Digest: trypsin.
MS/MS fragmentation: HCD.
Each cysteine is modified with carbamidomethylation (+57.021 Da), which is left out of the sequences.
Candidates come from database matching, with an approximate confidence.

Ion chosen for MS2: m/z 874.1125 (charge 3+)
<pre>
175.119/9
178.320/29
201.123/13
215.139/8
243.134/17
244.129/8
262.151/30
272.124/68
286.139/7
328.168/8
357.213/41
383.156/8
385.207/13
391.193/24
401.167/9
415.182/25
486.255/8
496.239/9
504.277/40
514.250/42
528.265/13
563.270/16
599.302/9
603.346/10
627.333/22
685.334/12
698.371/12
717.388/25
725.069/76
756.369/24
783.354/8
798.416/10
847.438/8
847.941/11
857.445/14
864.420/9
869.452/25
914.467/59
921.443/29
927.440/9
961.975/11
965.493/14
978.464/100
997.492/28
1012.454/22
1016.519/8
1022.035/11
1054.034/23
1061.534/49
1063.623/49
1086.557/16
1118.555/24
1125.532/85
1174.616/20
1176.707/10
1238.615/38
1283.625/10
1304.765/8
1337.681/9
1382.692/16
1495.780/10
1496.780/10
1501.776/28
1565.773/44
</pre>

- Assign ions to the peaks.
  [(175.119, "y1 +R"), (262.151, "y2 +S"), (391.193, "y3 +E"), (504.277, "y4 +L"), (603.346, "y5 +V"), (717.388, "y6 +N"), (864.420, "y7 +M(+15.99)"), (921.443, "y8 +G"), (978.464, "y9 +G"), (1125.532, "y10 +F"), (563.270, "y10(2+)"), (1238.615, "y11 +L"), (1337.681, "y12 +V"), (1565.773, "y14 +PM"), (847.438, "y15(2+) +K"), (961.975, "y17(2+) +ND"), (997.492, "y18(2+) +A"), (1054.034, "y19(2+) +I"), (1118.555, "y20(2+) +E"), (272.124, "b3 +VGD"), (385.207, "b4 +I"), (514.250, "b5 +E"), (627.333, "b6 +I"), (698.371, "b7 +A"), (927.440, "b9 +ND"), (528.265, "b10(2+) +K"), (1283.625, "b12 +PM"), (1382.692, "b13 +V"), (1495.780, "b14 +L"), (857.445, "y8-CH4SO"), (914.467, "y9-CH4SO"), (1061.534, "y10-CH4SO"), (1174.616, "y11-CH4SO"), (1501.776, "y14-CH4SO"), (965.493, "y18-CH4SO(2+)"), (1022.035, "y19-CH4SO(2+)"), (1086.557, "y20-CH4SO(2+)"), (496.239, "b5-H2O"), (244.129, "a3"), (357.213, "a4"), (486.255, "a5"), (215.139, "internal IE-CO"), (243.134, "internal IE"), (286.139, "internal GDI"), (328.168, "internal PMV"), (415.182, "internal GDIE"), (847.941, "y15(2+) isotope"), (1496.780, "b14 isotope")]

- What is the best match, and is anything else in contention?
  VGDIEIANDKPMVLFGGM(+15.99)NVLESR (prob. 0.99)